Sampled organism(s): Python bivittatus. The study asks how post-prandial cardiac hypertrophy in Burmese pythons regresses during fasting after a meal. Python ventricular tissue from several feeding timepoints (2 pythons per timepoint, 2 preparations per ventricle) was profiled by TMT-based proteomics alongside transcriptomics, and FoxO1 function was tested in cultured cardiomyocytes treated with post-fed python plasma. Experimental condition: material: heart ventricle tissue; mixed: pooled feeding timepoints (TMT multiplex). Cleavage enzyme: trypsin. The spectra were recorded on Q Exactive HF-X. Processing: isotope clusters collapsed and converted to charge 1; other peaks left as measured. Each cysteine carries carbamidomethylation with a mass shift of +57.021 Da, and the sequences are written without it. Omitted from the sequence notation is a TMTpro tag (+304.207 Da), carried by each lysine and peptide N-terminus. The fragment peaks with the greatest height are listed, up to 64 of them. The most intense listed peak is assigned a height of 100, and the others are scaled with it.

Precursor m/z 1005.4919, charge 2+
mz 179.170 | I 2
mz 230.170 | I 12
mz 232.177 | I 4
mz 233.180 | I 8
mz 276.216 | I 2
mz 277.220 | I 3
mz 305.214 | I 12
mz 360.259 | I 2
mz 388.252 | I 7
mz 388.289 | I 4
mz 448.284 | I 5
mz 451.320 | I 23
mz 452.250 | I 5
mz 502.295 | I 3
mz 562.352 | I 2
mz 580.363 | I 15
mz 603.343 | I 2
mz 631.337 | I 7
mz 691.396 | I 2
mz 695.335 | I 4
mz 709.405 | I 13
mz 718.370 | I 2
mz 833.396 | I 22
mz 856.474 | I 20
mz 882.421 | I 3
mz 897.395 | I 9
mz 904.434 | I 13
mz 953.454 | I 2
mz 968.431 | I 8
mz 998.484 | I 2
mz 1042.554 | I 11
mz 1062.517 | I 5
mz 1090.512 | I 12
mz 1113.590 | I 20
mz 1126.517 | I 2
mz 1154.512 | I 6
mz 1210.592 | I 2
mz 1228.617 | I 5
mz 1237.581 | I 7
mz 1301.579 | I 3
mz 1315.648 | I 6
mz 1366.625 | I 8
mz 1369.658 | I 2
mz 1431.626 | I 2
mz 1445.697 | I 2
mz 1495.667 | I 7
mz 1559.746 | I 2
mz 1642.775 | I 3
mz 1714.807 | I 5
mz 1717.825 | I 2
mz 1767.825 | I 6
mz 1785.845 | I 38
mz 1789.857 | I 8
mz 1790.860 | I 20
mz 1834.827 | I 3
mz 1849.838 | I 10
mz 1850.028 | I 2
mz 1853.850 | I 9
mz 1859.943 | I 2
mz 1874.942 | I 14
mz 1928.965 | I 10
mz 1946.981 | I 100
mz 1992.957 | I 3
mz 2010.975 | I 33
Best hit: M(+15.99)NESDAWFEEK
How sure: 99%
Modifications: oxidation on M1
Chemical formula: C76[13C]14H134N16[15N]4O29S
Calculated monoisotopic mass: 2008.9697 Da
Share of listed intensity explained: 42%
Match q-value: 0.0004
Order not fixed by the main ion series: N2-E3
Assignments: {"305.21": "intact tag", "451.32": "y1", "452.25": "b1", "502.30": "b2-CH4SO", "562.35": "y2-H2O", "580.36": "y2", "631.34": "b3-CH4SO", "691.40": "y3-H2O", "695.34": "b3", "709.41": "y3", "718.37": "b4-CH4SO", "833.40": "b5-CH4SO", "856.47": "y4", "897.40": "b5", "904.43": "b6-CH4SO", "968.43": "b6", "1042.55": "y5", "1090.51": "b7-CH4SO", "1113.59": "y6", "1126.52": "a7", "1154.51": "b7", "1228.62": "y7", "1237.58": "b8-CH4SO", "1301.58": "b8", "1315.65": "y8", "1366.63": "b9-CH4SO", "1495.67": "b10-CH4SO"}